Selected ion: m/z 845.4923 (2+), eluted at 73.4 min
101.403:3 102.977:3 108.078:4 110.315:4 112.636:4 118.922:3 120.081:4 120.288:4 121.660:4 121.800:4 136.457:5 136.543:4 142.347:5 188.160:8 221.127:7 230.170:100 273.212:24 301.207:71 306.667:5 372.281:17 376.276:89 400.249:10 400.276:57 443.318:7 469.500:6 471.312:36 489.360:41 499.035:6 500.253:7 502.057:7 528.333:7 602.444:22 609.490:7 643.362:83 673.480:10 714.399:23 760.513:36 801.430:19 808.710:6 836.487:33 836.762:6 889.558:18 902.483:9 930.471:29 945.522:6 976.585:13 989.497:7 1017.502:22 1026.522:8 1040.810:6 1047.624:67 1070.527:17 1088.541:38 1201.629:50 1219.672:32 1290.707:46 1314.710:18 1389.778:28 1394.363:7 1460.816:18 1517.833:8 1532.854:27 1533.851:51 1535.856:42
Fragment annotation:
230.17 intact tag
273.21 a1
301.21 b1
372.28 a2
376.28 y1
400.28 b2
443.32 a3
471.31 b3
489.36 y2
528.33 b4
602.44 y3
643.36 b5
673.48 y4
714.40 b6
760.51 y5
801.43 b7
836.49 precursor-18(2+)
889.56 y6
902.48 a8
930.47 b8
976.59 y7
1017.50 b9
1047.62 y8
1070.53 b10-18
1088.54 b10
1201.63 b11
1219.67 y10
1290.71 y11
1314.71 b12
1389.78 y12
Suggested sequence: (tmt)-AVAGDASESALLK(tmt) (0.99)
Mods: a TMT 6/10/11-plex tag on the N-terminus and a TMT 6/10/11-plex tag on K13
Chemical formula: C68[13C]8H130N16[15N]2O24
Calculated monoisotopic mass: 1688.9714 Da
Error: -0.8 ppm
Matched intensity: 78%
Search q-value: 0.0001
From protein: Sodium/potassium-transporting ATPase subunit alpha (ATP1A1, A0ABI8A2Q4)
Position in protein: 476-488
Protein's organism: Felis catus
Observed mass: 1688.970 Da

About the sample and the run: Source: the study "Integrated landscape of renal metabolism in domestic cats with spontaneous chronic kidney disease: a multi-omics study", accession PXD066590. The sample originates from Felis catus. The sample: material: kidney medulla. Protease: trypsin. Instrument of acquisition: Orbitrap Fusion Lumos.